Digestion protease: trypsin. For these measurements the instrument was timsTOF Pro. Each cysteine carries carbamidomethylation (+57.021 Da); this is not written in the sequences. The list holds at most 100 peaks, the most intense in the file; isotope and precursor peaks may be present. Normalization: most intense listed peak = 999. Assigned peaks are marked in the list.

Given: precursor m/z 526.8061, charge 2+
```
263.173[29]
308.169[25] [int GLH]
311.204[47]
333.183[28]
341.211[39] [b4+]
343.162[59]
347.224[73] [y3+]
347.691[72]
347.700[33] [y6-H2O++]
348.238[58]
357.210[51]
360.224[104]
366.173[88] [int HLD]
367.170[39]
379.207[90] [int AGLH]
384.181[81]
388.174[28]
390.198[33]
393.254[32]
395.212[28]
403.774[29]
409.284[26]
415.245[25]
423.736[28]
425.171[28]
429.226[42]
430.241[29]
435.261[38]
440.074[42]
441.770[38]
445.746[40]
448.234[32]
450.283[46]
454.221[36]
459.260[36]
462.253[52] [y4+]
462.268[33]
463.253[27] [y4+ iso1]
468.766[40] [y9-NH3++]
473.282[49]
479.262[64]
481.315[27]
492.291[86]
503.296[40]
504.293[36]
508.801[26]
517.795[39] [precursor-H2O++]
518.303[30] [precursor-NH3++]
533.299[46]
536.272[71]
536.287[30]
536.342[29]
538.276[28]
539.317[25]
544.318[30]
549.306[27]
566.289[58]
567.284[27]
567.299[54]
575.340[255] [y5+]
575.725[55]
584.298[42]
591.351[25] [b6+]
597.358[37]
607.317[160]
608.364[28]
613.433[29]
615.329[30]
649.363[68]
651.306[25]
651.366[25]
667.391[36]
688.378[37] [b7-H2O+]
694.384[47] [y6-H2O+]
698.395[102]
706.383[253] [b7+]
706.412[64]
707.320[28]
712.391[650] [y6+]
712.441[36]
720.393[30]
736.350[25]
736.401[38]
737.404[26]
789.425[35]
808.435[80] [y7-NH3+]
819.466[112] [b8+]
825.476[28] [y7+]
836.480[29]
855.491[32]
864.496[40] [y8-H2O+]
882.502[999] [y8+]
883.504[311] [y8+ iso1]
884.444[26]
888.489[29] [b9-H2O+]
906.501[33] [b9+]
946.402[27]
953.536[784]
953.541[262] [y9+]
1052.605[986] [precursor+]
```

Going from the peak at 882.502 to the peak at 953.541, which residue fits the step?
Peak-to-peak difference 71.039; matches alanine (A), residue mass 71.037.

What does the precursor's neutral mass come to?
The expression (m/z − 1.00728) × 2 evaluates to 1051.598 Da.

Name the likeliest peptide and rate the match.
VAGLHLDLSK
Reliability: 99%